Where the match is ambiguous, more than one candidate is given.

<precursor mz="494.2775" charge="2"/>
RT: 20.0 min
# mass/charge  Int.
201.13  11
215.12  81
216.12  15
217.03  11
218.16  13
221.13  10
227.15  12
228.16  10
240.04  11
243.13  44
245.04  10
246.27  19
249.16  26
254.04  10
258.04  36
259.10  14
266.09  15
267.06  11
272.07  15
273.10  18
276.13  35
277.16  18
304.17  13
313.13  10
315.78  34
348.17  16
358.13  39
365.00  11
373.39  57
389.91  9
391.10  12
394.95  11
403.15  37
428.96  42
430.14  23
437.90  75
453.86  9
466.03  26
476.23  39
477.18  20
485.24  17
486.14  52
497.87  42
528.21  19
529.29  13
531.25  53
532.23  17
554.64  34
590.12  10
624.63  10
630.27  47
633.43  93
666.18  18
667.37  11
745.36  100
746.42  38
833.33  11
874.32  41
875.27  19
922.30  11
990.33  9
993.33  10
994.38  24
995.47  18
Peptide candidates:
1. IEDVKVER, probability 0.99
Chemical formula: C42H74N12O15 | Bond coverage: 6 of 7 | Protein's organism: Bacillus subtilis | Residues whose order the peaks leave open: E7-R8
Marked peaks:
- 215.12: a2
- 243.13: b2
- 266.09: y4^2
- 304.17: y2
- 315.78: y5^2
- 358.13: b3
- 373.39: y6^2
- 403.15: y3
- 437.90: y7^2
- 485.24: precursor-H2O^2
- 531.25: y4
- 532.23: y4 iso1
- 630.27: y5
- 745.36: y6
- 746.42: y6 iso1
- 874.32: y7
- 875.27: y7 iso1

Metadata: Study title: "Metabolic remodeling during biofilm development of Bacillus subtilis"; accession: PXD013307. The sample is from Bacillus subtilis subsp. subtilis NCIB 3610 = ATCC 6051 = DSM 10. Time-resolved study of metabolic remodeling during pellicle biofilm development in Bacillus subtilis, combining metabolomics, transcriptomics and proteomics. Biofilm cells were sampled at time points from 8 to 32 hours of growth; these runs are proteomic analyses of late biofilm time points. Experimental condition: strain: NCIB 3610; material: pellicle biofilm cells; time: 28 h. enzyme=trypsin. Spectra were acquired by HCD fragmentation. Fragments were measured at unit resolution, so match them within 0.5 m/z.